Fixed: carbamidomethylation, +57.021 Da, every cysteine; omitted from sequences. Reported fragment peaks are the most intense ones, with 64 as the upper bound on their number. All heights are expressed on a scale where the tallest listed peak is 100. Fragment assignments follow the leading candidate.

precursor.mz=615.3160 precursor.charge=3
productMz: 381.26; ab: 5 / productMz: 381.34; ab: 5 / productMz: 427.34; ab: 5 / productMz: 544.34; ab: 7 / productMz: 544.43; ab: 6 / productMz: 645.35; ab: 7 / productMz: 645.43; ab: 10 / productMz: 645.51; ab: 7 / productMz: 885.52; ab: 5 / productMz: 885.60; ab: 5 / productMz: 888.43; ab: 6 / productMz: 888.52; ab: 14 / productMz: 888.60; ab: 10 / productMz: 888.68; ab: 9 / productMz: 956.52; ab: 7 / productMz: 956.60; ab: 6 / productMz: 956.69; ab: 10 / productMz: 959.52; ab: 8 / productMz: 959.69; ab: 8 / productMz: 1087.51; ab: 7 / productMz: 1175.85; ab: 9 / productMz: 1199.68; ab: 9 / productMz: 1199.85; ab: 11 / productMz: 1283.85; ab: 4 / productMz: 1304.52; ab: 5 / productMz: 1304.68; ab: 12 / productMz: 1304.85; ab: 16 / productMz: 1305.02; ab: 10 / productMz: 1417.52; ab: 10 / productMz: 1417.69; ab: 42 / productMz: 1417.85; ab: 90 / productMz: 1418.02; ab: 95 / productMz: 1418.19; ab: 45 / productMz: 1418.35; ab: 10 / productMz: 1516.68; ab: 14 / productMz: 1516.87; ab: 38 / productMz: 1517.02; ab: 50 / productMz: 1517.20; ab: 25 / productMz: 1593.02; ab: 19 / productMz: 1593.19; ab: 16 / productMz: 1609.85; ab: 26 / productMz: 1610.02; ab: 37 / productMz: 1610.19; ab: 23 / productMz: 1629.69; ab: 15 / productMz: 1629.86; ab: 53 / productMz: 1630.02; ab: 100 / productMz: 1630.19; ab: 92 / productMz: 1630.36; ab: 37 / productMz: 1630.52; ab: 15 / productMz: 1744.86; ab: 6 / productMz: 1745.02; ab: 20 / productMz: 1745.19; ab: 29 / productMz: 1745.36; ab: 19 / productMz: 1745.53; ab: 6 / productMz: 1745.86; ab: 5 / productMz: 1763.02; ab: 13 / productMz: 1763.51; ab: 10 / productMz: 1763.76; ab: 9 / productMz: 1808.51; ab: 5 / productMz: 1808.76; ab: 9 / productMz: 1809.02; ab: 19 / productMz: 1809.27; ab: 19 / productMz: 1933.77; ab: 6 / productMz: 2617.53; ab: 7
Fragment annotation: 1175.85 [y10] | 1304.85 [y11 +E] | 1418.02 [y12 +I] | 1517.02 [y13 +V] | 1630.02 [y14 +L] | 544.34 [y14^3] | 1745.19 [y15 +D] | 427.34 [b4]
Assignment: VDLVIESTGFYTDKEK
Reliability: fairly high, 90%
Close rivals: none found
Modifications: none; Monoisotopic mass: 1842.9251 Da; Intensity explained: 25%; Backbone bonds with an ion: 6 of 15; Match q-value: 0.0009; From protein: Glyceraldehyde-3-phosphate dehydrogenase (gap, A0AAE2EJ88); Residues: 90-105; Stretches of unproven order: S7-K16

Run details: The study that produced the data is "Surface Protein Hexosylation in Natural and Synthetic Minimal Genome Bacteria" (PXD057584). Species in the dataset: Mycoplasmoides genitalium G37 and Mycoplasma mycoides subsp. capri str. GM12. Proteins were digested with trypsin. Run on LTQ Orbitrap Velos Pro. The fragment scans are low resolution (about ±0.5 m/z).